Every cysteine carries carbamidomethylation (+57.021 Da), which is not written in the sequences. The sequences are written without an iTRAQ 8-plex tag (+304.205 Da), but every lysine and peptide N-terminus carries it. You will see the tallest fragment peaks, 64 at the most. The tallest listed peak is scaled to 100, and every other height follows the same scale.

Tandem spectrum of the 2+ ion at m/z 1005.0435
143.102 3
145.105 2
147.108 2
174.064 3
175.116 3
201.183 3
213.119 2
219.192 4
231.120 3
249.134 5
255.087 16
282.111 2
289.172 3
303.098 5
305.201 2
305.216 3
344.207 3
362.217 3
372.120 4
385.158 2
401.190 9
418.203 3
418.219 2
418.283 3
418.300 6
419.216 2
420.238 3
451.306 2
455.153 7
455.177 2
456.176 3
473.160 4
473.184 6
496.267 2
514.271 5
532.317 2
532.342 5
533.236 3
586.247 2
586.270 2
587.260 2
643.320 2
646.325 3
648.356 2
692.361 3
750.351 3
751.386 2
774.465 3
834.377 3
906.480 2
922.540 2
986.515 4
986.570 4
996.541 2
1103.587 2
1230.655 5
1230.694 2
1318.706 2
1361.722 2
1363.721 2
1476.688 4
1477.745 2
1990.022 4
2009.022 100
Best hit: LNCSPVGAFIIDENR
Est. probability: 90%
PTMs: only the fixed ones | Elemental formula: C80[13C]7H141N24[15N]O27S | Mass error: +18.4 ppm | Explained intensity: 12% | Backbone bonds with an ion: 9 of 14 | Neutral mass: 2008.072 Da
Matched peaks:
- 175.116: y1
- 418.203: y3
- 533.236: y4
- 646.325: y5
- 906.480: y7
- 1230.655: y11
- 418.300: b1
- 532.342: b2
- 692.361: b3
- 1103.587: b8
- 1363.721: b10
- 305.216: whole tag

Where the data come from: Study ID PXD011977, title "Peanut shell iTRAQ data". Sample origin: Arachis hypogaea. Recorded for this sample: run type: fraction series; material: shell; extract: high-pH reversed-phase peptide fraction; itraq channels: mixed treatment conditions. Proteins were cut into peptides with trypsin. Recorded on TripleTOF 5600.